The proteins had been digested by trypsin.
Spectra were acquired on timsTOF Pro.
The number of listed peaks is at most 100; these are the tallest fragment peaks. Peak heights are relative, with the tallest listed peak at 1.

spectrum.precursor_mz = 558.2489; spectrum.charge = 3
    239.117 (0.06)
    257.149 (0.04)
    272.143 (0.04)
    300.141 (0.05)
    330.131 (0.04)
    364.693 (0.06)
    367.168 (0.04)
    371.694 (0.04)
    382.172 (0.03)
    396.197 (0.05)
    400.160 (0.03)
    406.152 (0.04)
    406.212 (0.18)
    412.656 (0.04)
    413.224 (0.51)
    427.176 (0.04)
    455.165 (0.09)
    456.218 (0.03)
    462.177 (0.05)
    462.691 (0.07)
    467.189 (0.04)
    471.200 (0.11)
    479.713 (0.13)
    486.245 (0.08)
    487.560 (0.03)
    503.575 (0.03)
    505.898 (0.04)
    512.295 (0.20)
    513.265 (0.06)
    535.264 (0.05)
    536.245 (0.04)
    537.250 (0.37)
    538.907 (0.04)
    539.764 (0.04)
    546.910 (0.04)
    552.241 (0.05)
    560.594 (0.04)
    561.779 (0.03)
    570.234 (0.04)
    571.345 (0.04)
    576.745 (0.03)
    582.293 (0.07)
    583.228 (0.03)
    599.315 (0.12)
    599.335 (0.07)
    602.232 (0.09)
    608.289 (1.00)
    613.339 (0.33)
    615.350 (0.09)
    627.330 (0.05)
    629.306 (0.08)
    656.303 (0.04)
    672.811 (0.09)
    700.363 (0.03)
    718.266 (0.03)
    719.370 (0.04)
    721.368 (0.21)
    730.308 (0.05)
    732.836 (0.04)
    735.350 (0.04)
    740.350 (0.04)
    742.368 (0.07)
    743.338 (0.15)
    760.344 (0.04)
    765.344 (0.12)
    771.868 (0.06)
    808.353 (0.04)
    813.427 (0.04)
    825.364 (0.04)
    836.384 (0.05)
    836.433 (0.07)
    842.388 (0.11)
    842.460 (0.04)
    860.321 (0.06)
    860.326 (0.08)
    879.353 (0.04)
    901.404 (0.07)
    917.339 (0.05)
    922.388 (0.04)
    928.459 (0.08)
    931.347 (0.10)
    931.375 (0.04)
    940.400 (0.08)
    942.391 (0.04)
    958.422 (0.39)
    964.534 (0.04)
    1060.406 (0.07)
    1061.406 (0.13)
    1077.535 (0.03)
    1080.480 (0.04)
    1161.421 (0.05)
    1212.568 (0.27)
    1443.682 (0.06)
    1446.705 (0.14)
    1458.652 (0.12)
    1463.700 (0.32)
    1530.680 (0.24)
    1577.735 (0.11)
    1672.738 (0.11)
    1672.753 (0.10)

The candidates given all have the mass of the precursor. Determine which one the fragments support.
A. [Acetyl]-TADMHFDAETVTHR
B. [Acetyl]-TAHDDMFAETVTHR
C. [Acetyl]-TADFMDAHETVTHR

A

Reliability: almost certain
Annotation: 413.224 (y3), 512.295 (y4), 613.339 (y5), 371.694 (y6++), 813.427 (y7), 928.459 (y8), 1212.568 (y10), 1458.652 (y12), 765.344 (y13++), 330.131 (b3), 860.326 (b7), 931.375 (b8), 1060.406 (b9), 396.197 (y3-NH3), 456.218 (y8-NH3++), 552.241 (parent-H2O+++), 1672.738 (parent), 400.160 (internal HFD), 471.200 (internal HFDA)